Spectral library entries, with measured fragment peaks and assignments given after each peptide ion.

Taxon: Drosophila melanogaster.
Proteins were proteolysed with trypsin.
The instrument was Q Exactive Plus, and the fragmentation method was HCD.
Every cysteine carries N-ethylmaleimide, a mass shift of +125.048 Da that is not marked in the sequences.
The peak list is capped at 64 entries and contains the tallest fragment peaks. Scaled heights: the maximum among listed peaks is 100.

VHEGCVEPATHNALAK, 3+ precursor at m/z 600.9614
129.102 52 y_1-H2O
130.087 22 y_1-NH3
141.102 8
147.113 32 y_1
166.061 41
175.119 9
185.164 16
209.140 21 a_2
218.150 15 y_2
220.108 25
237.135 100 b_2
266.125 8
267.109 8 internal HE
286.085 8 internal GC
312.133 8
327.189 8 y_6²⁺
355.162 7
366.177 24 b_3
377.714 13 y_7²⁺
385.153 8 internal GCV
397.118 13 internal EGC-H2O
415.128 16 internal EGC
423.199 8 b_4
452.752 11 y_9-H2O²⁺
461.759 75 y_9²⁺
468.191 7
486.202 7
492.221 8
514.198 8 internal EGCV
516.314 15 y_5
517.275 10 y_10-H2O²⁺
550.811 8
561.934 17
567.939 52 y_15³⁺
568.315 11
568.326 13
568.828 16
592.302 7
594.958 7 precursor-H2O³⁺
651.254 35 b_5
651.837 29
653.374 21 y_6
686.290 10
689.845 8 y_12²⁺
701.372 10
701.872 12
705.367 11
718.355 16 y_13²⁺
722.329 7 a_6
735.824 17 b_13²⁺
750.323 38 b_6
754.422 27 y_7
757.913 7
758.410 8
773.867 16 y_14-H2O²⁺
776.403 10
780.297 11
782.874 22 y_14²⁺
783.376 23 y_14²⁺+i
825.460 11 y_8
879.367 47 b_7
904.498 8 y_9-H2O
922.510 99 y_9
1051.555 13 y_10
Est. probability: 99%

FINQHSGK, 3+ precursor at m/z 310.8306
69.071 4
70.066 5
72.082 8
74.061 3 y_1²⁺
83.086 2
84.045 4 Imm-Q-NH3
84.081 25 Imm-K-NH3
85.065 2
86.097 72 Imm-L/I
87.056 8 Imm-N
88.040 7
97.170 2
101.060 9
101.071 2 Imm-Q
102.055 2
110.072 8 Imm-H
111.117 2
120.081 100 Imm-F
128.107 7
129.102 19 y_1-H2O
130.086 6 y_1-NH3
132.077 4
136.076 4
147.113 9 y_1
149.024 2
175.119 5
204.134 4 y_2
223.628 2
225.098 3 internal HS
226.082 2
228.135 2 internal IN
233.165 22 a_2
243.109 2 internal NQ
244.166 2
260.197 3
269.640 2 y_5-H2O²⁺
270.132 2 y_5-NH3²⁺
283.638 7
289.163 2
291.166 7 y_3
293.050 2
297.635 2
304.162 5
305.184 2
318.148 7
318.639 6
326.662 2 y_6-H2O²⁺
327.153 7 y_6-NH3²⁺
327.677 3
335.667 19 y_6²⁺
337.683 2
380.169 2 internal NQH
383.695 2 y_7-NH3²⁺
388.207 4
392.209 12 y_7²⁺
403.230 2
428.225 8 y_4
442.242 2
538.274 2 y_5-H2O
539.257 3 y_5-NH3
556.285 3 y_5
566.267 3
670.327 8 y_6
681.296 3
Est. probability: 99%

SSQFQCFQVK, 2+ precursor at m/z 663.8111
97.170 11
101.071 100 Imm-Q
102.055 8
110.072 11
120.081 19 Imm-F
128.107 9
129.066 11
129.103 30 y_1-H2O
130.086 17 y_1-NH3
136.076 12
147.077 17 a_2
147.113 28 y_1
157.061 5 b_2-H2O
157.097 5
157.134 10
173.129 15
175.072 15 b_2
175.119 13
183.150 11
187.144 5
197.129 5
204.135 8
211.144 6
216.098 9
231.113 9
242.150 7
244.093 6
244.166 4
246.181 14 y_2
249.160 4
256.166 16
259.108 4
276.134 9
285.119 11 b_3-H2O
303.130 9 b_3
357.213 6 y_3-NH3
374.240 7 y_3
387.167 6
405.225 4
450.199 6 b_4
489.750 4
504.192 8 internal FQC
521.308 11 y_4
538.274 6
540.296 5
554.278 5
567.774 26
582.310 12
619.310 7
644.349 5
660.368 7
727.448 4
749.366 31 y_5
848.495 5
849.500 8
859.412 6
860.399 11 y_6-NH3
877.424 25 y_6
919.535 6
920.539 10
1024.492 43 y_7
1114.615 4
1135.522 9 y_8-NH3
1152.555 5 y_8
Est. probability: 99%

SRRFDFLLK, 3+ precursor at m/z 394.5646
84.045 4
84.081 51 Imm-K-NH3
86.097 100 Imm-L/I
97.065 4
102.055 4
110.072 6
113.060 3
115.076 3
120.081 23 Imm-F
128.107 35
129.102 48 y_1-H2O
130.065 4
130.087 38 y_1-NH3
136.076 18
141.091 3
147.113 33 y_1
155.107 4
157.134 10
159.113 3
174.055 9
175.119 13
185.129 6
185.165 3
199.181 5
201.124 3
202.050 10
211.144 3
233.165 5
257.149 6
258.145 3
260.197 6 y_2
268.165 7
283.163 2
288.203 5
295.680 3
321.124 3
331.672 62 b_5²⁺
332.193 4
381.250 3
387.271 5
405.206 38 b_6²⁺
422.240 6
441.711 4
447.751 31
461.256 8
461.749 58 b_7²⁺
498.252 4
502.298 16
504.294 25
507.302 3
518.291 32 b_8²⁺
520.351 3 y_4
526.804 5
527.297 12
528.258 7
533.773 4
569.307 6
605.341 4
631.341 15
635.319 3
792.377 4 b_6-NH3
882.409 3
905.463 4 b_7-NH3
922.487 3 b_7
Est. probability: 98%

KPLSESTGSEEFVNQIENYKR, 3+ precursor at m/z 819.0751
173.129 10
175.119 34 y_1
183.149 10
201.070 10
226.155 11 b_2
242.150 12 internal QI
243.109 9 internal NQ
244.166 18
303.215 9 y_2
345.225 11
357.156 9
466.279 9 y_3
532.778 29 y_8²⁺
564.266 11 b_11-H2O²⁺
573.271 34 b_11²⁺
580.321 21 y_4
582.312 21 y_9²⁺
637.800 12 b_12-H2O²⁺
646.804 16 b_12²⁺
655.317 40
698.352 9
709.364 60 y_5
747.332 10
753.362 9 b_14²⁺
776.375 26 y_12-NH3²⁺
779.329 21
797.079 27
807.396 11
809.921 17
812.743 19
813.071 45 precursor-H2O³⁺
813.402 74 precursor-NH3³⁺
817.390 22 b_15²⁺
822.447 52 y_6
874.426 21
887.448 10 b_9
928.511 26
950.509 32 y_7
950.953 14 y_16²⁺
963.960 10
1003.468 21
1008.490 9
1013.491 15
1015.979 13
1016.489 21 b_10
1047.521 25 y_8-NH3
1058.993 25 y_18²⁺
1064.548 100 y_8
1115.537 20 y_19²⁺
1132.513 23
1145.532 59 b_11
1155.547 16 y_20-NH3²⁺
1157.566 11
1163.621 20 y_9
1164.060 27 y_20²⁺
1167.638 25
1261.557 20
1292.601 46 b_12
1309.627 9
1310.686 11 y_10
1320.624 14
1321.623 15
1391.669 23 b_13
1505.705 13 b_14
Est. probability: 99%